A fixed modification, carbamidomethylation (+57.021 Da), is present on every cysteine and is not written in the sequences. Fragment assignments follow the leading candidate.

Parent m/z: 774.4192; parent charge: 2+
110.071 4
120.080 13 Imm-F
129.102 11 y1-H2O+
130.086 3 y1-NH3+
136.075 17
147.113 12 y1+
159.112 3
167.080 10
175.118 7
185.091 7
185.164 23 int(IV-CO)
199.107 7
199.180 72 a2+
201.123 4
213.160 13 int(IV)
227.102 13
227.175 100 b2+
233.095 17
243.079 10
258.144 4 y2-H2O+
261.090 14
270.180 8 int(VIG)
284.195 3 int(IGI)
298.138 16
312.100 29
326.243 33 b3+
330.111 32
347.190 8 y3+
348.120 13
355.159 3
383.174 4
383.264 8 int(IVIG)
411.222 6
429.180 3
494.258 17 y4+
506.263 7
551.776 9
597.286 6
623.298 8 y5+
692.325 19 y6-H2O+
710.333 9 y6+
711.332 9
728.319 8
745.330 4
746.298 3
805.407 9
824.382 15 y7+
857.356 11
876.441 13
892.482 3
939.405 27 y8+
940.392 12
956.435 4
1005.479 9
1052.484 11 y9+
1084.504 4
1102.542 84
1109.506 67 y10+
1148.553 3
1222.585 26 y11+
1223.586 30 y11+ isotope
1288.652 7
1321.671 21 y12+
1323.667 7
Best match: IIVIGIDNSEFAEK (confidence 99%)
Modified residues: none; Formula: C70H114N16O23; Calculated monoisotopic mass: 1546.8243 Da; Error: -0.3 ppm; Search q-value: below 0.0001; Organism: Mytilus edulis; Neutral mass: 1546.824 Da
Likely co-fragmented peptide: EMSVPEAIGEMEVK [z=2] - b2+ = 261.090; b3+ = 348.120; y4+ = 506.263; y7+ = 805.407; y8+ = 876.441; y10+ = 1102.542

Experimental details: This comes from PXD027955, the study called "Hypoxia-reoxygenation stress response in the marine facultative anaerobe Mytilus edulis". Biological source: Mytilus edulis. Recorded for this sample: material: digestive gland mitochondria; extract: phosphoprotein enrichment; treatment: hypoxia-reoxygenation (10 min anoxia, 15 min reoxygenation). Protease for the digest: trypsin. Recorded on Q Exactive.